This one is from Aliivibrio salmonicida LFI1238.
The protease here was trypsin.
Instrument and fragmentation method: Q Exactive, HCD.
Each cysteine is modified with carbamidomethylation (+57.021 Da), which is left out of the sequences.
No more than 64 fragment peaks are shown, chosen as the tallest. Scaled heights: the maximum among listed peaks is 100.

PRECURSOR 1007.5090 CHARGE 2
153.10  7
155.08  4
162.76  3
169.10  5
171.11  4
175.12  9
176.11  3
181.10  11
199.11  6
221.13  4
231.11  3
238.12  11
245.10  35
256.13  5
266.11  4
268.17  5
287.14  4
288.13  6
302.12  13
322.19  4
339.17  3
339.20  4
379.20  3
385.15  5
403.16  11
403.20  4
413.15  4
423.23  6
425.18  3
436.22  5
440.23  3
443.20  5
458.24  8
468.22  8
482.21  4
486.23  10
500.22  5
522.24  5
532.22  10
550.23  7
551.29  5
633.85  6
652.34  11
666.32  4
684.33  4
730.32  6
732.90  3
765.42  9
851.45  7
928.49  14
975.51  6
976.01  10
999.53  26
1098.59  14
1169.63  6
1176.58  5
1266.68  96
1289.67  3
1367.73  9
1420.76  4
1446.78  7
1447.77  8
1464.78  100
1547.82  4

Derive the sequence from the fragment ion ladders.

The precursor ion (m/z 1007.5090, charge 2+) has a neutral mass of 2013.003 Da.

y series, reading in from the C-terminus, initial value water plus a proton (19.018):
y1 175.12: +156.10 = R
y2 322.19: +147.07 = F
y3 423.23: +101.04 = T
y4 551.29: +128.06 = Q
y5 652.34: +101.05 = T
y6 765.42: +113.08 = L/I
y7 928.49: +163.07 = Y
y8 999.53: +71.04 = A
y9 1098.59: +99.06 = V
y10 1169.63: +71.04 = A
y11 1266.68: +97.05 = P
y12 1367.73: +101.05 = T
y13 1464.78: +97.05 = P
MH+ minus the last y ion: 549.23 = an open gap

For the b series, read from the N-terminus and start from a proton (1.007):
b? 403.20: +402.19 = an open gap
b? 550.23: +147.03 = M(+15.99)

What the steps support is <402.19>M[Oxidation]PTPAVAYLTQTFR; they leave the rest open. Mass does not tell L from I, so L stands for either.

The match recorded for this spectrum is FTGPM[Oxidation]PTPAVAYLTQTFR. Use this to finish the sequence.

FTGP accounts for the 402.19 gap (calc. 402.190).
Calculated mass 2013.003 Da; observed 2013.003 Da.

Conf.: 99%
Peak assignments:
| m/z | ion |
|---|---|
| 155.08 | internal GP |
| 169.10 | internal PA |
| 171.11 | internal AV |
| 175.12 | y1 |
| 181.10 | internal PT-H2O |
| 199.11 | internal PT |
| 221.13 | a2 |
| 231.11 | b2-H2O |
| 238.12 | internal TGP-H2O |
| 245.10 | internal PM[Oxidation] |
| 256.13 | internal TGP |
| 268.17 | internal PAV |
| 288.13 | b3-H2O |
| 302.12 | internal GPM[Oxidation] |
| 322.19 | y2 |
| 339.20 | internal PAVA |
| 403.16 | internal TGPM[Oxidation] |
| 403.20 | b4 |
| 423.23 | y3 |
| 443.20 | internal PM[Oxidation]PT |
| 486.23 | b5-CH4SO |
| 522.24 | a5 |
| 532.22 | b5-H2O |
| 550.23 | b5 |
| 551.29 | y4 |
| 633.85 | y11(2+) |
| 652.34 | y5 |
| 684.33 | b7-CH4SO |
| 730.32 | b7-H2O |
| 732.90 | y13(2+) |
| 765.42 | y6 |
| 928.49 | y7 |
| 975.51 | precursor-CH4SO(2+) |
| 976.01 | precursor-CH4SO(2+) M+1 |
| 999.53 | y8 |
| 1098.59 | y9 |
| 1169.63 | y10 |
| 1266.68 | y11 |
| 1367.73 | y12 |
| 1446.78 | y13-H2O |
| 1447.77 | y13-H2O M+1 |
| 1464.78 | y13 |
| 1547.82 | y14-CH4SO |